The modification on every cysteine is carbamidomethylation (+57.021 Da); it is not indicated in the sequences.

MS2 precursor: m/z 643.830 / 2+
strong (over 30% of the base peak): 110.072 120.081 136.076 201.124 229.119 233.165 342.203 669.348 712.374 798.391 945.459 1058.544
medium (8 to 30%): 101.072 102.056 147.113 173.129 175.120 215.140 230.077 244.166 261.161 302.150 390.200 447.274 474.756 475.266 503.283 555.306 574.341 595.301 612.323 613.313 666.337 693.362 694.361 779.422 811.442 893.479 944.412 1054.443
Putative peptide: DILFEGGPRPW (prob. 0.99)
Modifications: none
Theoretical neutral mass: 1285.6455 Da
Backbone bonds with an ion: 7 of 10
From protein: Nucleoporin 210 (NUP210, A0A8V1A6M1)
Location: 657-667
Species: Gallus gallus
Peptide ends: one end was not made by the enzyme
Stretches of unproven order: D1-I2, P8-R9, P10-W11
Explained peaks:
imm(E): 102.056
imm(F): 120.081
a2+: 201.124
b2+: 229.119
int(LF-CO): 233.165
int(LF): 261.161
y2+: 302.150
b3+: 342.203
y4+: 555.306
y5-NH3+: 595.301
y5+: 612.323
y6+: 669.348
y7+: 798.391
y8+: 945.459
y9+: 1058.544

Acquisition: A survey of the proteomes of about 100 taxonomically diverse organisms from all kingdoms of life (bacteria, archaea, protists, fungi, plants, animals), measured with one standardized workflow using a microstructured chromatography column. Eukaryotic digests were split into 8 high-pH reversed-phase fractions, while prokaryotes were measured as single runs. The data are used to compare proteome composition across species and to train peptide property prediction. The sample: organism: Gallus gallus; fraction: high-pH fraction 7. Protease: trypsin. Run on Q Exactive, fragmented with HCD.